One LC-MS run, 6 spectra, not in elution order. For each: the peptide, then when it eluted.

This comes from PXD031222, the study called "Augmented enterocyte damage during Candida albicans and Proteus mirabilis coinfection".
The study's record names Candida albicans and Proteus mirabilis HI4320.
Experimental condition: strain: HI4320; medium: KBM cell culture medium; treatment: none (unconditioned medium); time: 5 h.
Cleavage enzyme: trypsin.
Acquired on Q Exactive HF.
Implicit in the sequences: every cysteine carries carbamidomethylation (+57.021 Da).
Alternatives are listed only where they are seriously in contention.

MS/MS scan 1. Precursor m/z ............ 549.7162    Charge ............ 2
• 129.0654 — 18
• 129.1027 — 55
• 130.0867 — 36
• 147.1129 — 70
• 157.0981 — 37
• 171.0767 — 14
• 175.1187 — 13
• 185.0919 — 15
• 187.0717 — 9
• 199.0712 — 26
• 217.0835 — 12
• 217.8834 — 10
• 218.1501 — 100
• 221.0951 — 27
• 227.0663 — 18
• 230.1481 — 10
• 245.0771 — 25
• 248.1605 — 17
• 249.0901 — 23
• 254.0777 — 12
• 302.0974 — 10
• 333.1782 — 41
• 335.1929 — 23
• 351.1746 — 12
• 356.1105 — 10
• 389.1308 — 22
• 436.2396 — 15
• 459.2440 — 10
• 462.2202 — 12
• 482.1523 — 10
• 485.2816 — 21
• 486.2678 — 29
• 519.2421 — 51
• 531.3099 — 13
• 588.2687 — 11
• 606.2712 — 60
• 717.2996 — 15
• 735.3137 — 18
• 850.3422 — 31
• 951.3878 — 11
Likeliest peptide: M(ox)TDESGEDAK - 0.99
Fragment matches:
y2 218.1501
y1 147.1129
y6 606.2712
y1-H2O 129.1027
y5 519.2421
y3 333.1782
y1-NH3 130.0867
y8 850.3422
a2 221.0951
int(TD-H2O) 199.0712
int(DE) 245.0771
b2 249.0901
int(DESG) 389.1308
int(DE-H2O) 227.0663
y7 735.3137
y7-H2O 717.2996
b2-CH4SO 185.0919
int(TD) 217.0835
y4 462.2202
y9 951.3878
y6-H2O 588.2687
int(GED) 302.0974
int(GE) 187.0717
Elution time: 14.3 minutes

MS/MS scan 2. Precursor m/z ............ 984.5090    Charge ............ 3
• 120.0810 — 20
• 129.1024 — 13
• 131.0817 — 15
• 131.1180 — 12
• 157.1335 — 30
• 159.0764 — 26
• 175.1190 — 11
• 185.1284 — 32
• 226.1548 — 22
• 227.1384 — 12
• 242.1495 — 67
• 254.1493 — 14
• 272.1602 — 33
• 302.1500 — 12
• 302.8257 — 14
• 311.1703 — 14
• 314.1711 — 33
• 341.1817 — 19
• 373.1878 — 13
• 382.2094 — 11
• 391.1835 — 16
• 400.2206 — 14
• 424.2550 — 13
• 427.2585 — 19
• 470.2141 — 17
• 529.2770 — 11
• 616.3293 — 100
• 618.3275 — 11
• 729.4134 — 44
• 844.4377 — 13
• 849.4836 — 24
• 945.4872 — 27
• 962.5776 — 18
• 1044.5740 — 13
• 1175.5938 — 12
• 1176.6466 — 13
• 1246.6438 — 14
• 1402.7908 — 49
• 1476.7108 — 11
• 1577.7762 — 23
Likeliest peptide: SALQFAASIAGLMITTEAMVTDLPKDEK - 0.99
Fragment matches:
y5 616.3293
int(LQ) 242.1495
y6 729.4134
b3 272.1602
int(AL) 185.1284
int(AL-CO) 157.1335
y8 945.4872
b2 159.0764
y14 1577.7762
int(PK) 226.1548
imm. F 120.0810
int(PKD) 341.1817
y3 391.1835
a2 131.0817
b4 400.2206
b3-H2O 254.1493
y11 1246.6438
y9 1044.5740
y1-H2O 129.1024
y7 844.4377
int(AGLM) 373.1878
y10 1175.5938
y13 1476.7108
b4-H2O 382.2094
b6 618.3275
b5-H2O 529.2770
Elution time: 190.5 minutes

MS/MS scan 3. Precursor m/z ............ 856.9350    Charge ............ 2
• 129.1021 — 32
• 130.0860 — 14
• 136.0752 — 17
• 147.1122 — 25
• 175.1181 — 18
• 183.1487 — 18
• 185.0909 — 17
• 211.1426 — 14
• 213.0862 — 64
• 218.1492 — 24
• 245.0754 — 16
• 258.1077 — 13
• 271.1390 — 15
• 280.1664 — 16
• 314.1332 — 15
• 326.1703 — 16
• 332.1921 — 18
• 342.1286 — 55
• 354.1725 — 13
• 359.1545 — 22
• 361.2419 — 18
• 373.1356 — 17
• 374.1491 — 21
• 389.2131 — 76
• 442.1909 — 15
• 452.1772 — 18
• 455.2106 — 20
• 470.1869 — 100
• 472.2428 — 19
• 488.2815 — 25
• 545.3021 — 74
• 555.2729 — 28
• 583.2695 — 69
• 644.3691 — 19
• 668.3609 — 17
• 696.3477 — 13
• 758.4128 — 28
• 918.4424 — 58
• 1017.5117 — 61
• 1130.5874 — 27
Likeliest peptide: IPDEQIVCNVGVGNAK - 0.99
Fragment matches:
int(PDEQ) 470.1869
y4 389.2131
y6 545.3021
b5 583.2695
int(PD) 213.0862
y10 1017.5117
y9 918.4424
int(PDE) 342.1286
y1-H2O 129.1021
a5 555.2729
y8 758.4128
y11 1130.5874
y1 147.1122
y5 488.2815
y2 218.1492
int(VCN) 374.1491
b4 455.2106
y7 644.3691
a2 183.1487
y3 332.1921
a6 668.3609
int(PD-CO) 185.0909
int(DEQ) 373.1356
b3 326.1703
int(DE) 245.0754
int(NVG) 271.1390
y1-NH3 130.0860
b2 211.1426
int(EQ) 258.1077
b6 696.3477
Elution time: 70.6 minutes

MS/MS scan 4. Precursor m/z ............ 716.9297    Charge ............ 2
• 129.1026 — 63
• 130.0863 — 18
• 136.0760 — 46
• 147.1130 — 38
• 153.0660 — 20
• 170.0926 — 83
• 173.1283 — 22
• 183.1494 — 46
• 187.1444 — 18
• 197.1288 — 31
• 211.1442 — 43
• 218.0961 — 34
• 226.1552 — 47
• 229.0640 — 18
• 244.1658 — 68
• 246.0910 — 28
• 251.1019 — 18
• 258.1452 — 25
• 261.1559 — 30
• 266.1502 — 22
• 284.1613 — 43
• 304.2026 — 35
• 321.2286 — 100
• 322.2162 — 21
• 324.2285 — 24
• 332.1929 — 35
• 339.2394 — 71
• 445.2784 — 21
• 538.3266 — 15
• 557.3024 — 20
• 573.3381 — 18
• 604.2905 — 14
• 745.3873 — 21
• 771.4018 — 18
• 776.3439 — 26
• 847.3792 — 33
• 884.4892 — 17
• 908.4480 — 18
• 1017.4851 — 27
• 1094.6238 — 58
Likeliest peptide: KPIPLIVDNQAPK - 0.99
Fragment matches:
b3-H2O 321.2286
b3 339.2394
y2 244.1658
y1-H2O 129.1026
y10 1094.6238
b2 226.1552
y1 147.1130
int(IPL) 324.2285
b3-NH3 322.2162
y5 557.3024
y7 771.4018
y1-NH3 130.0863
y8 884.4892
int(PLIVD) 538.3266
Further peaks fit a co-eluting peptide: NMNYYGDGAIANK, 2+, precursor 715.82. Ions: b2 246.0910, y2 261.1559, y3 332.1929, y4 445.2784, y6 573.3381, y8 745.3873, y9 908.4480
Elution time: 48.4 minutes

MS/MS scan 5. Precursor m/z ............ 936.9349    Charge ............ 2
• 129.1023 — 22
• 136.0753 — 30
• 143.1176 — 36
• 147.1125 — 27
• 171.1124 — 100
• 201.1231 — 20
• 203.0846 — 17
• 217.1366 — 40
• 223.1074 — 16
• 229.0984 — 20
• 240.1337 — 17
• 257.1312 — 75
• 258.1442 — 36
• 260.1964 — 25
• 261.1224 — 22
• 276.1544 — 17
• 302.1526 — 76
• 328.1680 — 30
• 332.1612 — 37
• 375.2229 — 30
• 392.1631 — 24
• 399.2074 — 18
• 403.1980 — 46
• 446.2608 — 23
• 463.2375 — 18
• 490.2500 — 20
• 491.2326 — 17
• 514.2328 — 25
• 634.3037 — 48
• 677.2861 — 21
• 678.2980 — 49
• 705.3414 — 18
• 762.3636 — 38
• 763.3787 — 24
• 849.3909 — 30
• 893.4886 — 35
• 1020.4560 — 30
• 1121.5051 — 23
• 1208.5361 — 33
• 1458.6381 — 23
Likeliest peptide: VAMISYSTGNSGAGSDVEK - 0.99
Fragment matches:
b2 171.1124
b3 302.1526
y6 634.3037
int(AMIS) 403.1980
y8 762.3636
int(MIS) 332.1612
y2-H2O 258.1442
a2 143.1176
y13 1208.5361
imm. Y 136.0753
y3 375.2229
y9 849.3909
y11 1020.4560
y1 147.1125
y12 1121.5051
y15 1458.6381
y1-H2O 129.1023
int(IS) 201.1231
y4 490.2500
y7 705.3414
int(AM) 203.0846
y2 276.1544
Elution time: 52.1 minutes

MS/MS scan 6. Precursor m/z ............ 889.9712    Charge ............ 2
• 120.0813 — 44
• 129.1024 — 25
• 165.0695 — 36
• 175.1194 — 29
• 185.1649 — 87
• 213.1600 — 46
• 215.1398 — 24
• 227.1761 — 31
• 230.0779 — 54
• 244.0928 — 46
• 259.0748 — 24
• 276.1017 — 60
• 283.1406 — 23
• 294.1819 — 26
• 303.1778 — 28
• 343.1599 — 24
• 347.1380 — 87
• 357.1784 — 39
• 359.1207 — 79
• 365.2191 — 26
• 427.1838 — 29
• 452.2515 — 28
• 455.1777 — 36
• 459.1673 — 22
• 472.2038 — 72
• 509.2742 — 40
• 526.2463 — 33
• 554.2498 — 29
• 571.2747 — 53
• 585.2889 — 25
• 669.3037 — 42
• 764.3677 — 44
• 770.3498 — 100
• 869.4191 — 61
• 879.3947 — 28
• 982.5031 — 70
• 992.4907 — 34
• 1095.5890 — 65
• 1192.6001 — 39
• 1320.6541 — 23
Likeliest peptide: VLDNEIILVTCGSAFK - 0.99
Fragment matches:
y7 770.3498
a2 185.1649
int(DNE) 359.1207
int(LDNE) 472.2038
y9 982.5031
y10 1095.5890
y8 869.4191
int(DN) 230.0779
b5 571.2747
b2 213.1600
int(NE) 244.0928
imm. F 120.0813
y6 669.3037
y5 509.2742
int(NEI) 357.1784
int(II) 227.1761
b5-NH3 554.2498
y4 452.2515
y3 365.2191
y2 294.1819
y1-H2O 129.1024
int(LDN) 343.1599
Further peaks fit a co-eluting peptide: M(ox)QALQSIIDNAFEQR, 2+, precursor 890.44. Ions: y1 175.1194, b2 276.1017, y2 303.1778, b3 347.1380, y6 764.3677, y7 879.3947, y10 1192.6001, y11 1320.6541
Elution time: 146.3 minutes